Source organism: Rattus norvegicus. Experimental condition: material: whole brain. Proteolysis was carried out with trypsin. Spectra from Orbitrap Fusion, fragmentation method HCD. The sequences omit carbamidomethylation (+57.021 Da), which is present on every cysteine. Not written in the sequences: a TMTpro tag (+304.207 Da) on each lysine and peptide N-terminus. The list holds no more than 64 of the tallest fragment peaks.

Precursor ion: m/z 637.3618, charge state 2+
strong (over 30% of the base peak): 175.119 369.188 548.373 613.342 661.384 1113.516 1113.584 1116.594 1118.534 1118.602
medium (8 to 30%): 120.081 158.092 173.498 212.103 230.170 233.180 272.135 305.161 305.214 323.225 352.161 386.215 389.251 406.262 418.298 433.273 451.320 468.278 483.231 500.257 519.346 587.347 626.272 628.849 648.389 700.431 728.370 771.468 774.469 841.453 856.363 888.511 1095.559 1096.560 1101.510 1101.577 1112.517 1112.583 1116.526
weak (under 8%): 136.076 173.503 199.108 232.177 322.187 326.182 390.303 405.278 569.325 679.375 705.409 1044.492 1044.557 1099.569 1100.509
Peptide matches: {"QLDLNPNR": "99%"}
Monoisotopic mass: 1272.7111 Da; Explained intensity: 38%; Residues whose order the peaks leave open: P6-N7
Identified fragments: 158.092 = y(1)-NH3; 175.119 = y(1); 272.135 = y(2)-NH3; 305.214 = tag ion; 369.188 = y(3)-NH3; 386.215 = y(3); 405.278 = a(1); 433.273 = b(1); 483.231 = y(4)-NH3; 500.257 = y(4); 613.342 = y(5); 628.849 = parent-NH3++; 661.384 = b(3); 728.370 = y(6); 774.469 = b(4); 841.453 = y(7); 888.511 = b(5)